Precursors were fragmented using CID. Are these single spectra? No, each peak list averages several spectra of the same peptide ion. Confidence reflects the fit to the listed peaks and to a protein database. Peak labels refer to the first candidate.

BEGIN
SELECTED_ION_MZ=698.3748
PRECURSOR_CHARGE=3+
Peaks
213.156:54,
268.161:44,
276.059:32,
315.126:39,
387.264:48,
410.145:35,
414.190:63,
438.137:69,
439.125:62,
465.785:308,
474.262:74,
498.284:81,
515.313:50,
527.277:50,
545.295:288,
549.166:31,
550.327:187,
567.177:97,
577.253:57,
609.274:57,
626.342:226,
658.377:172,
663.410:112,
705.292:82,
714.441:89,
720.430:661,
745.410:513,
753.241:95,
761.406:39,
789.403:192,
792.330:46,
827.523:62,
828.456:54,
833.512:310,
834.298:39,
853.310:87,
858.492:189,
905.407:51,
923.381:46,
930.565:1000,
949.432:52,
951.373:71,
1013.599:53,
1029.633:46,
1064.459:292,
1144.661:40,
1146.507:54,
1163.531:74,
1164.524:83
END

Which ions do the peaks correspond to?
213.156 (b2), 268.161 (int(PLG)), 276.059 (int(C(cam)D)), 315.126 (int(GEQ)), 387.264 (y3), 414.190 (int(VGEQ)), 439.125 (int(YC(cam)D)), 465.785 (y8++), 498.284 (b5), 515.313 (y9++), 550.327 (y4), 567.177 (int(QYC(cam)D)), 626.342 (b6), 663.410 (y5), 720.430 (y6), 761.406 (a7), 789.403 (b7), 833.512 (y7), 930.565 (y8), 949.432 (b8), 1029.633 (y9), 1064.459 (b9), 1144.661 (y10), 1146.507 (b10-NH3), 1163.531 (b10), 1164.524 (b10 iso1)

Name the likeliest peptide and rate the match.
#1 VIVGEQYC(cam)DVPLGLYVIR (99%)

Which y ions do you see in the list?
y3, y4, y5, y6, y7, y8, y9 and y10.

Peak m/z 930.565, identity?
m/z 930.565 is assigned as y8, that is, the last 8 residues (PLGLYVIR), charge 1+.

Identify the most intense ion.
m/z 930.565 = y8; the last 8 residues (PLGLYVIR), charge 1+.

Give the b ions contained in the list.
b2, b5, b6, b7, b8, b9 and b10.